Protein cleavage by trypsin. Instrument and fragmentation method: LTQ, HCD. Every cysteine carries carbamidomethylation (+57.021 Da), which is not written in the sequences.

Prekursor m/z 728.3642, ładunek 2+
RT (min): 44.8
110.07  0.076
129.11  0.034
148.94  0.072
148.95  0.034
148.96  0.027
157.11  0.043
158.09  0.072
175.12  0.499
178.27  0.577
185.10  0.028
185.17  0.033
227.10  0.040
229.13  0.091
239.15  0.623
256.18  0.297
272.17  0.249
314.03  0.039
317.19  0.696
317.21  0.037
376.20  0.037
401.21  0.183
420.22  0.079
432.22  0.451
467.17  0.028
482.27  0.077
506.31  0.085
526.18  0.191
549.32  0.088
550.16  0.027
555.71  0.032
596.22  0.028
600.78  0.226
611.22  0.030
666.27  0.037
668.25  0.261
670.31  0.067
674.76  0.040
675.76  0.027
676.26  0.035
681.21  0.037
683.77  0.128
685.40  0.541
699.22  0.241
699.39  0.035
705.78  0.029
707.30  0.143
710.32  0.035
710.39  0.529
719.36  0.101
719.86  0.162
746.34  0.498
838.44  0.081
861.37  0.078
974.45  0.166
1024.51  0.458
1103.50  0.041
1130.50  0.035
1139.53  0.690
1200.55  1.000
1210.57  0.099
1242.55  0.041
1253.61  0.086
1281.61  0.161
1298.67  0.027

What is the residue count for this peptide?
The peptide is 13 residues long.

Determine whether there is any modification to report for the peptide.
No, none.

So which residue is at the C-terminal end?
Arginine, R.

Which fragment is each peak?
157.11 [y(1)-18] | 158.09 [y(1)-17] | 175.12 [y(1)] | 227.10 [internal PE] | 229.13 [y(2)-17] | 239.15 [b(2)-17] | 256.18 [b(2)] | 317.19 [y(3)] | 432.22 [y(4)] | 482.27 [b(4)] | 600.78 [y(11)^2] | 670.31 [y(12)-17^2] | 710.39 [b(6)] | 719.36 [parent-18^2] | 719.86 [parent-17^2] | 746.34 [y(7)] | 838.44 [b(7)] | 861.37 [y(8)] | 974.45 [y(9)] | 1024.51 [b(9)] | 1103.50 [y(10)] | 1139.53 [b(10)] | 1200.55 [y(11)] | 1210.57 [b(11)] | 1253.61 [a(12)] | 1281.61 [b(12)]

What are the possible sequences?
VRPEIDQADDAAR - 0.99